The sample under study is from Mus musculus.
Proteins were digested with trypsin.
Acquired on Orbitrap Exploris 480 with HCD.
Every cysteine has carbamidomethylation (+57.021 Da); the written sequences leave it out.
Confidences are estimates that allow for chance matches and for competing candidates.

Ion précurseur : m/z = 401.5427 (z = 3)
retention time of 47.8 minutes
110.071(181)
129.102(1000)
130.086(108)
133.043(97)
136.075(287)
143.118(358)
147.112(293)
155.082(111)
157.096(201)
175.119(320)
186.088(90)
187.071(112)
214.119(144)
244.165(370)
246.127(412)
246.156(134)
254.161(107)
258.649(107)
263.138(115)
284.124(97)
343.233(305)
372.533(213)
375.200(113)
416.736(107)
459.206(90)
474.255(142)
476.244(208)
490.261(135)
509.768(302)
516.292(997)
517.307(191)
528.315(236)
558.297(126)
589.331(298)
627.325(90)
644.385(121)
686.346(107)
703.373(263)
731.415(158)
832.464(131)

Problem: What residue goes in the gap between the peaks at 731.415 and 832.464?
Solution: The step is 101.049; threonine (T) has residue mass 101.048 and matches it.

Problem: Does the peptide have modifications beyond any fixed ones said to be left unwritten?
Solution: Negative.

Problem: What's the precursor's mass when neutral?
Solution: 1201.606 Da, the result of (m/z minus 1.00728) times 3.

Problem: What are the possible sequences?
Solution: SPGETSKPRPF - very high, 99%

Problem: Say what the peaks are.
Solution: {"y4": 516.292, "y9(2+)": 509.768, "y10(3+)": 372.533, "a2": 157.096, "y6": 731.415, "a3": 214.119, "y7": 832.464, "y10(2+)": 558.297, "y5": 644.385, "y2": 263.138, "y7(2+)": 416.736, "y4(2+)": 258.649, "internal PGE": 284.124}